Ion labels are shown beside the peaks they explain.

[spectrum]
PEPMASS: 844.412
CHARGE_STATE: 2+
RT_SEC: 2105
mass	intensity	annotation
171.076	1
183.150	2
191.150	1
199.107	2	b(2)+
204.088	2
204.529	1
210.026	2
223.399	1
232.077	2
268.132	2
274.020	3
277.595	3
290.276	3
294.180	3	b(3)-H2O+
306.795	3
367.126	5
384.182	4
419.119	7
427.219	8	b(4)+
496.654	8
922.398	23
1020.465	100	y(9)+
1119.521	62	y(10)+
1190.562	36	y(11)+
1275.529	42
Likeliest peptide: TPIDAAVVDTTDEQGR - fairly high, 90%
Modifications: none
Molecular formula: C69H114N20O29
Calculated mass: 1686.8061 Da
Explained intensity: 65%
Bonds covered: 5 of 15
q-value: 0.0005
Protein match: Secreted 5'-nucleotidase (CMN_01095, A0AAI8ZHI1)
Position in protein: 606-621

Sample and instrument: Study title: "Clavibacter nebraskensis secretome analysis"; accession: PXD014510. Biological source: Clavibacter nebraskensis NCPPB 2581. Sample conditions: material: bacterial secretome; strain: DOAB232 (weakly aggressive); medium: tomato xylem sap (non-host). The peptides result from digestion with trypsin. Instrument | Q Exactive.